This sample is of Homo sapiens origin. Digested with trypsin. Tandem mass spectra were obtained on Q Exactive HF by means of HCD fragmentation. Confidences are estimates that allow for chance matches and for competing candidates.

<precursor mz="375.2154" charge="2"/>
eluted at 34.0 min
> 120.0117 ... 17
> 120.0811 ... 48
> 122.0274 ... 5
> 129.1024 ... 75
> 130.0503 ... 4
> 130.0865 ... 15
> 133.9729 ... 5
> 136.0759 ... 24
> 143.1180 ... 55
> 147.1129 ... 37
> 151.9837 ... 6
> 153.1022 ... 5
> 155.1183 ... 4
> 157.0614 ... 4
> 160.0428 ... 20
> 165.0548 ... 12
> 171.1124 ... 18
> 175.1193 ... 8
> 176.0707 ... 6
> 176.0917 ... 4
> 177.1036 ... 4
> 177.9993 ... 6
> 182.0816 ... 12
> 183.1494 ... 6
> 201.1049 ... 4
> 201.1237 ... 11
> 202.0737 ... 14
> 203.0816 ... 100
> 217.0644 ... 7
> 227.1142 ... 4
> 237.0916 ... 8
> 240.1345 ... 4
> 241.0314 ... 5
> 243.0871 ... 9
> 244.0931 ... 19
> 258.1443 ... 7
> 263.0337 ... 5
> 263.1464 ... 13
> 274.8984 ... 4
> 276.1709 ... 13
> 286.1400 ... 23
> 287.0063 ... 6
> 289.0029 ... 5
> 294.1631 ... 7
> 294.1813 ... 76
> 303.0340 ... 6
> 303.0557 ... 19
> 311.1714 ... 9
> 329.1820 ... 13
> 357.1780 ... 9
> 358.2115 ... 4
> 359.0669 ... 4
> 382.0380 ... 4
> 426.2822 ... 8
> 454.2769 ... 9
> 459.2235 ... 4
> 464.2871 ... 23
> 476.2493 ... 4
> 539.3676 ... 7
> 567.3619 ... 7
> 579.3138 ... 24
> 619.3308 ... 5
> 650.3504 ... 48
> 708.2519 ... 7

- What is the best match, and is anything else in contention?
  VADGIFK
Probability: 98%

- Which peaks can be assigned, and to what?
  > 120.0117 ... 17 [none]
> 120.0811 ... 48 [imm(F)]
> 122.0274 ... 5 [none]
> 129.1024 ... 75 [y1-18]
> 130.0503 ... 4 [none]
> 130.0865 ... 15 [y1-17]
> 133.9729 ... 5 [none]
> 136.0759 ... 24 [none]
> 143.1180 ... 55 [a2]
> 147.1129 ... 37 [y1]
> 151.9837 ... 6 [none]
> 153.1022 ... 5 [b2-18]
> 155.1183 ... 4 [none]
> 157.0614 ... 4 [none]
> 160.0428 ... 20 [none]
> 165.0548 ... 12 [none]
> 171.1124 ... 18 [b2]
> 175.1193 ... 8 [none]
> 176.0707 ... 6 [none]
> 176.0917 ... 4 [none]
> 177.1036 ... 4 [none]
> 177.9993 ... 6 [none]
> 182.0816 ... 12 [none]
> 183.1494 ... 6 [none]
> 201.1049 ... 4 [none]
> 201.1237 ... 11 [none]
> 202.0737 ... 14 [none]
> 203.0816 ... 100 [none]
> 217.0644 ... 7 [none]
> 227.1142 ... 4 [none]
> 237.0916 ... 8 [none]
> 240.1345 ... 4 [none]
> 241.0314 ... 5 [none]
> 243.0871 ... 9 [none]
> 244.0931 ... 19 [internal ADG]
> 258.1443 ... 7 [a3]
> 263.0337 ... 5 [none]
> 263.1464 ... 13 [none]
> 274.8984 ... 4 [none]
> 276.1709 ... 13 [y2-18]
> 286.1400 ... 23 [b3]
> 287.0063 ... 6 [none]
> 289.0029 ... 5 [none]
> 294.1631 ... 7 [none]
> 294.1813 ... 76 [y2]
> 303.0340 ... 6 [none]
> 303.0557 ... 19 [none]
> 311.1714 ... 9 [none]
> 329.1820 ... 13 [none]
> 357.1780 ... 9 [internal ADGI]
> 358.2115 ... 4 [none]
> 359.0669 ... 4 [none]
> 382.0380 ... 4 [none]
> 426.2822 ... 8 [none]
> 454.2769 ... 9 [none]
> 459.2235 ... 4 [none]
> 464.2871 ... 23 [y4]
> 476.2493 ... 4 [none]
> 539.3676 ... 7 [none]
> 567.3619 ... 7 [none]
> 579.3138 ... 24 [y5]
> 619.3308 ... 5 [none]
> 650.3504 ... 48 [y6]
> 708.2519 ... 7 [none]

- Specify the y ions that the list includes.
  y1, y2, y4, y5 and y6.

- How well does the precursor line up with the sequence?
  Calc. m/z 375.2132, error +5.7 ppm.